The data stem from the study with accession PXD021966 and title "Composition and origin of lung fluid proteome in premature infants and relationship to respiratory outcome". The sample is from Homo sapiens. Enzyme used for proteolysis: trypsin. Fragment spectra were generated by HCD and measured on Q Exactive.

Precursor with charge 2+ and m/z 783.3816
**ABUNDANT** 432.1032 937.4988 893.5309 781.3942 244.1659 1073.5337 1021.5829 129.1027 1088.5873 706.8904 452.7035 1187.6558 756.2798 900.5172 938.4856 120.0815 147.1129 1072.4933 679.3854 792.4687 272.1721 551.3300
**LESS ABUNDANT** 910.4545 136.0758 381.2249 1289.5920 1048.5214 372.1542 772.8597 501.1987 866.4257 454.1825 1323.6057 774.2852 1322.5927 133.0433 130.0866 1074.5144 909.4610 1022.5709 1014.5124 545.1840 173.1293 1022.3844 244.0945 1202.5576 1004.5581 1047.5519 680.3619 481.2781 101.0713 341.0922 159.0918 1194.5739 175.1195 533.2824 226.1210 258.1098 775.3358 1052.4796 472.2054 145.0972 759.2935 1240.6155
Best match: C(+57.02)Q(-17.03)C(+57.02)LQTLQGIHPK
P(correct): 0.75
Assignments: imm Q (101.07) | y1-H2O (129.10) | y1-NH3 (130.09) | a1 (133.04) | y1 (147.11) | y2 (244.17) | y3 (381.22) | b3 (432.10) | b4 (545.18) | y5 (551.33) | y6 (679.39) | b6-H2O (756.28) | b6 (774.29) | y7 (792.47) | y8 (893.53) | y9-NH3 (1004.56) | y9 (1021.58) | b11 (1322.59) | b11 isotope (1323.61)